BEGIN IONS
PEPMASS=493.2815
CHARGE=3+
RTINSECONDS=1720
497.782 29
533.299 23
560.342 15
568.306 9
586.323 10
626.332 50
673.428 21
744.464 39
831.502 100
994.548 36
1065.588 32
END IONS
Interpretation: LIGEAYSAIDKAVK (very strong)
Mods: none
Monoisotopic mass: 1476.8188 Da
Intensity explained: 95%
Backbone bonds with an ion: 7 of 13
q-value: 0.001
Measured neutral mass: 1476.823 Da
Peak identities: {"831.502": "y8", "626.332": "y12++", "744.464": "y7", "994.548": "y9", "1065.588": "y10", "497.782": "y9++", "533.299": "y10++", "673.428": "y6", "560.342": "y5"}

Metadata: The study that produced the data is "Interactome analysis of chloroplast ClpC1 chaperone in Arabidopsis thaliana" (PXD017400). Source species: Arabidopsis thaliana. The sample: material: rosette leaf, StrepTactin affinity eluate. Protein cleavage by trypsin. The data come from Q Exactive.